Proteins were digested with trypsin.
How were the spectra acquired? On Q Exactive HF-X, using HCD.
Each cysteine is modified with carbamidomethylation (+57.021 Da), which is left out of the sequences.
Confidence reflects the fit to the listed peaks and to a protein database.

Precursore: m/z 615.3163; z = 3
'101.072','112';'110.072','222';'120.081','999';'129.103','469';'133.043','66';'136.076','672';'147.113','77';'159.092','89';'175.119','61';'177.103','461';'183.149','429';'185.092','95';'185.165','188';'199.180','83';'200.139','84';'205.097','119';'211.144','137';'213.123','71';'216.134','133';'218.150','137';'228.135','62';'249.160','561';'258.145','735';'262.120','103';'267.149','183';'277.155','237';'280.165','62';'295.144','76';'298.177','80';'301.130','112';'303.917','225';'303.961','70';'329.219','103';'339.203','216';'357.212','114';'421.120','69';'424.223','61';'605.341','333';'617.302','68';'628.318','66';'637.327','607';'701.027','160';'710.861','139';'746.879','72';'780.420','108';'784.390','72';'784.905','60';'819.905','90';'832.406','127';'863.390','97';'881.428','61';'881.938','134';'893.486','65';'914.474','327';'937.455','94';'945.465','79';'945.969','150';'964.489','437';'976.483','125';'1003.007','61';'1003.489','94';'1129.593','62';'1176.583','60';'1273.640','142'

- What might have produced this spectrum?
  YLFFPSILCEKDSPK (confidence 0.99)

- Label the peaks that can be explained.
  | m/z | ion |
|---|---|
| 120.081 | immonium F |
| 136.076 | immonium Y |
| 637.327 | y11^2+ |
| 249.160 | a2 |
| 129.103 | y1-H2O |
| 277.155 | b2 |
| 1273.640 | y11 |
| 710.861 | y12^2+ |
| 976.483 | y8 |
| 863.390 | y7 |
| 298.177 | internal PSI |
| 147.113 | y1 |
| 784.390 | y13^2+ |
| 628.318 | y11-H2O^2+ |
| 133.043 | immonium C(cam) |
| 280.165 | internal PSI-H2O |
| 424.223 | b3 |
| 1176.583 | y10 |
Likely also present: SGLVPIQVCEMLSKPSIFHDAK (4+, m/z 614.82): y2 218.150, b3 258.145, b4 357.212, y5 617.302, y8 914.474, y10 1129.593